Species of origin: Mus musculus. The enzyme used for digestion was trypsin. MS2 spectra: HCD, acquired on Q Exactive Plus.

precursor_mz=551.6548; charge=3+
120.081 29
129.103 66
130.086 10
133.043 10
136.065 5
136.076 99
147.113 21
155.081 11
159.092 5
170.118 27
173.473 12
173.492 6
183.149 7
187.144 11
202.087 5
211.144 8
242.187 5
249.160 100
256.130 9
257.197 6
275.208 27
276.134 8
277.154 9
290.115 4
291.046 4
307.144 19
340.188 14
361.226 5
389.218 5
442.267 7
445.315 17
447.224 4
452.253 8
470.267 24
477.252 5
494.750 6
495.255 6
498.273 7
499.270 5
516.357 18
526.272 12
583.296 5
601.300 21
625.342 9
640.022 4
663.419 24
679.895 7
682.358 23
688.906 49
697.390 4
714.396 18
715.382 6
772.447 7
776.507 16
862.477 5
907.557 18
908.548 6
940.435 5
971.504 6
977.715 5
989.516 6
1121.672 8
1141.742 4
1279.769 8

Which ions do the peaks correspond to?
imm(F) 120.08 | y1-H2O 129.10 | y1-NH3 130.09 | imm(Y) 136.08 | y1 147.11 | internal-PG 155.08 | internal-IP-CO 183.15 | internal-IP 211.14 | internal-IK 242.19 | a2 249.16 | internal-PGT 256.13 | y2-H2O 257.20 | y2 275.21 | internal-FAG 276.13 | b2 277.15 | internal-IFAG 389.22 | y4 445.32 | internal-PGTK[+86.0368] 470.27 | y5 516.36 | internal-PGTK[+86.0368]M 601.30 | y6 663.42 | y12-H2O^2 679.90 | y12^2 688.91 | y7 776.51 | y8 907.56 | y9 1121.67 | y11 1279.77

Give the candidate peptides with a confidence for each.
#1 YIPGTK[+86.0368]MIFAGIKK: probable, 90%